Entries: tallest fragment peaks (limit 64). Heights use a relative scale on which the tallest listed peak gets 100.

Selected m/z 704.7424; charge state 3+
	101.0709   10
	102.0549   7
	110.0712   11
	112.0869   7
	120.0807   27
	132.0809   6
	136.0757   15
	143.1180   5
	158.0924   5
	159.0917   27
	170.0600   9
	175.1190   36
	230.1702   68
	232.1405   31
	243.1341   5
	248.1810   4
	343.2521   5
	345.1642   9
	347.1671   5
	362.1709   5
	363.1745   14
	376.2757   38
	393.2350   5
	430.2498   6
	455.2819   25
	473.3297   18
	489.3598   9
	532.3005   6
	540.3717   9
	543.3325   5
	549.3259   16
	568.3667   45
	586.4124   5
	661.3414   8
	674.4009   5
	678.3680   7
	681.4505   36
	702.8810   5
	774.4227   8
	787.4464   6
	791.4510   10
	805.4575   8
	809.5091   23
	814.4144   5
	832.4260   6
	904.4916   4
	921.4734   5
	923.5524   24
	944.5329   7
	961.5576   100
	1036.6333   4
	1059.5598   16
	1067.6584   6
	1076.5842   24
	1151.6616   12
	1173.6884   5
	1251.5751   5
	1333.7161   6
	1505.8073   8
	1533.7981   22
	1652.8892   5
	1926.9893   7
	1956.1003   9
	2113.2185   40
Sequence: [+229.1629]-PQLLQNIN[+0.9840]GIIEAFRR (secure, 99%)
Modified residues: a TMT 6/10/11-plex tag on the N-terminus and deamidation on N8; Formula: C92[13C]4H159N26[15N]O26; Theoretical neutral mass: 2111.2054 Da; Bonds covered: 11 of 15; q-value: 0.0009; Protein match: Cornulin (CRNN, Q9UBG3); Protein positions: 2-17; Precursor neutral mass: 2111.205 Da; Order not fixed by the main ion series: P1-Q2, G9-I10, A13-R15
Fragment ions: imm(Q) 101.0709, imm(E) 102.0549, imm(R-NH3) 112.0869, imm(F) 120.0807, y1-NH3 158.0924, y1 175.1190, cleaved tag 230.1702, int(IE) 243.1341, b2 455.2819, y4-NH3 532.3005, a3 540.3717, y4 549.3259, b3 568.3667, y5-NH3 661.3414, y5 678.3680, b4 681.4505, y6-NH3 774.4227, y6 791.4510, b5 809.5091, b6 923.5524, y8-NH3 944.5329, y8 961.5576, b7 1036.6333, y9-NH3 1059.5598, y9 1076.5842, b8 1151.6616

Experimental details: Sample organism: Homo sapiens. Conditions of this sample: material: esophageal biopsy; multiplexed: Barrett's esophagus, paired adjacent normal and non-Barrett's control biopsies. Proteins were subjected to digestion with trypsin. The spectra were recorded on Q Exactive HF-X. Charge deconvolution was applied to those fragments whose charge was readable.